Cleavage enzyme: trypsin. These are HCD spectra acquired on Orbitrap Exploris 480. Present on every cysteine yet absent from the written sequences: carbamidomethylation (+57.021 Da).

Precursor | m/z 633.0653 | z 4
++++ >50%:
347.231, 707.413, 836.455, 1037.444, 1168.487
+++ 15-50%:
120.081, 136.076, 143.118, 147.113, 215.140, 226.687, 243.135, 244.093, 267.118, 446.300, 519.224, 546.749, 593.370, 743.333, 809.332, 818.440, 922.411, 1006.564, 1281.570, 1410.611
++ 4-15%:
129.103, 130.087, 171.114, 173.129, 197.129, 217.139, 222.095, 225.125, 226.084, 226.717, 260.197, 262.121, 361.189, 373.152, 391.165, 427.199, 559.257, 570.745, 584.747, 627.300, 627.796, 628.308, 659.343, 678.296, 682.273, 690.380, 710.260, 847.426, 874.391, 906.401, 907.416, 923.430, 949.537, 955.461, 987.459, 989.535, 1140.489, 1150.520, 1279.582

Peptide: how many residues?
21 residues long.

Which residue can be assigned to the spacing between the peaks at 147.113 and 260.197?
The separation is 113.084, consistent with leucine or isoleucine (L/I) at residue mass 113.084.

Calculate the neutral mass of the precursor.
M = (m/z − 1.00728) × 4 = 2528.232 Da.

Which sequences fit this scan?
1. MYDYHVLDMIELGIENFVSLK	0.99

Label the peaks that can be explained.
* 147.113 = y1+
* 260.197 = y2+
* 347.231 = y3+
* 446.300 = y4+
* 593.370 = y5+
* 707.413 = y6+
* 836.455 = y7+
* 949.537 = y8+
* 1006.564 = y9+
* 710.260 = b5+
* 809.332 = b6+
* 922.411 = b7+
* 1037.444 = b8+
* 519.224 = b8++
* 1168.487 = b9+
* 584.747 = b9++
* 1281.570 = b10+
* 1410.611 = b11+
* 129.103 = y1-H2O+
* 130.087 = y1-NH3+
* 215.140 = y4-NH3++
* 690.380 = y6-NH3+
* 818.440 = y7-H2O+
* 989.535 = y9-NH3+
* 267.118 = a2+
* 682.273 = a5+
* 1140.489 = a9+
* 143.118 = internal LG-CO
* 171.114 = internal LG
* 225.125 = internal IE-H2O
* 226.084 = internal EN-H2O
* 243.135 = internal IE
* 244.093 = internal EN
* 262.121 = internal NF
* 361.189 = internal NFV
* 373.152 = internal ENF-H2O
* 391.165 = internal ENF
* 120.081 = imm. F
* 136.076 = imm. Y

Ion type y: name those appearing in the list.
y1, y2, y3, y4, y5, y6, y7, y8 and y9.

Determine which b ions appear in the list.
b5, b6, b7, b8, b9, b10 and b11.